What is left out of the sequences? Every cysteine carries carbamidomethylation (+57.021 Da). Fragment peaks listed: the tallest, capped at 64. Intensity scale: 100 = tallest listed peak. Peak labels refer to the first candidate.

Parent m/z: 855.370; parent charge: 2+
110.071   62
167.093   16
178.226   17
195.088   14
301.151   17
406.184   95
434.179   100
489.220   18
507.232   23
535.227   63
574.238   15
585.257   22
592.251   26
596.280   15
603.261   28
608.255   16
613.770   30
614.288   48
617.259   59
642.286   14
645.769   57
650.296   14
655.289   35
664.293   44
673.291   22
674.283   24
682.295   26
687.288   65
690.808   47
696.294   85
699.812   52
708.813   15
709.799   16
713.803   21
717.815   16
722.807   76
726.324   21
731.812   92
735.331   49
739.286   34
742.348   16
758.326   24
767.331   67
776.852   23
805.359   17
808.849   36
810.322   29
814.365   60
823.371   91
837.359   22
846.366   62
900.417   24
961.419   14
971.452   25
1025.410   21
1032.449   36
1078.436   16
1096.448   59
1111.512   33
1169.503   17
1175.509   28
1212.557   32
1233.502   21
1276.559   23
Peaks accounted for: 614.288 -> y7; 742.348 -> y9; 900.417 -> y11; 971.452 -> y12; 1175.509 -> y14; 1276.559 -> y15; 434.179 -> b4; 535.227 -> b5; 592.251 -> b6; 739.286 -> b7; 810.322 -> b8; 1025.410 -> b11; 1096.448 -> b12; 1233.502 -> b13; 617.259 -> b13(2+); 645.769 -> b14(2+); 696.294 -> b15(2+); 731.812 -> b16(2+); 767.331 -> b17(2+); 301.151 -> y4-H2O; 596.280 -> y7-H2O; 1111.512 -> y14-CH4SO; 1212.557 -> y15-CH4SO; 574.238 -> b6-H2O; 961.419 -> b11-CH4SO; 1032.449 -> b12-CH4SO; 1078.436 -> b12-H2O; 1169.503 -> b13-CH4SO; 608.255 -> b13-H2O(2+); 687.288 -> b15-H2O(2+); 722.807 -> b16-H2O(2+); 758.326 -> b17-H2O(2+); 808.849 -> b18-H2O(2+); 406.184 -> a4; 507.232 -> a5; 823.371 -> p-CH4SO(2+); 846.366 -> p-H2O(2+); 167.093 -> GH-CO internal; 195.088 -> GH internal; 110.071 -> immonium H
Best hit: [-17.0265]-QQGHTGM[+15.9949]AGTGAHGTAATG, 0.99
Modified residues: cyclisation to pyroglutamate on the N-terminus and oxidation on M7; Calculated monoisotopic mass: 1708.7223 Da; Intensity explained: 72%; Bonds covered: 13 of 18; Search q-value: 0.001

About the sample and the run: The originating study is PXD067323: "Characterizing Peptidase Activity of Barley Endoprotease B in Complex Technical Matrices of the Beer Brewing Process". Organisms in this study: Hordeum vulgare subsp. vulgare and Komagataella phaffii. The peptides under study were measured in the absence of a protease digestion step. The instrument in this experiment was Orbitrap Fusion Lumos; ions were fragmented by HCD.